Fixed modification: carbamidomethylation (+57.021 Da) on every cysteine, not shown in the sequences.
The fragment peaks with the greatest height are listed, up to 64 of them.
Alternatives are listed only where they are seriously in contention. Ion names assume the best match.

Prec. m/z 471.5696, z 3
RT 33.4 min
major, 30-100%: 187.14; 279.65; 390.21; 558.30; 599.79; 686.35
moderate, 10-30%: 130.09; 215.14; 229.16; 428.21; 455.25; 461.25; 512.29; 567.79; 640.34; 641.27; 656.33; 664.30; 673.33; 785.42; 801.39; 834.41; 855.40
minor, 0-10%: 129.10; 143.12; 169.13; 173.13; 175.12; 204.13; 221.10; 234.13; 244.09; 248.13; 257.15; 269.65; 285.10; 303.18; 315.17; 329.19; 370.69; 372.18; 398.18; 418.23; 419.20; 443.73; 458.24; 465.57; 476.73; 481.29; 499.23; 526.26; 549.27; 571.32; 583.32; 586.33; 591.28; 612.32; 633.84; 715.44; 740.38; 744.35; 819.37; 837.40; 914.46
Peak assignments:
| m/z | ion |
|---|---|
| 175.12 | y1 |
| 187.14 | a2 |
| 215.14 | b2 |
| 244.09 | internal QD |
| 279.65 | y5^2+ |
| 285.10 | internal M[+15.9949]H |
| 303.18 | y2 |
| 370.69 | b6^2+ |
| 390.21 | y3 |
| 398.18 | internal IM[+15.9949]H |
| 419.20 | b7-H2O^2+ |
| 428.21 | b7^2+ |
| 461.25 | y4 |
| 465.57 | parent-H2O^3+ |
| 476.73 | b8^2+ |
| 499.23 | b4 |
| 526.26 | y9^2+ |
| 558.30 | y5 |
| 567.79 | y10-CH4SO^2+ |
| 591.28 | y10-NH3^2+ |
| 599.79 | y10^2+ |
| 612.32 | b5 |
| 656.33 | y11^2+ |
| 673.33 | y6 |
| 740.38 | b6 |
| 801.39 | y7 |
| 837.40 | b7-H2O |
| 855.40 | b7 |
| 914.46 | y8 |
Top candidate: TIM[+15.9949]HIQDPASQR
Reliability: 0.99
Cleavages seen: 11 of 11
Taxon: Homo sapiens
Order not fixed by the main ion series: none

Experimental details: Material from Homo sapiens was analysed. These are HCD spectra.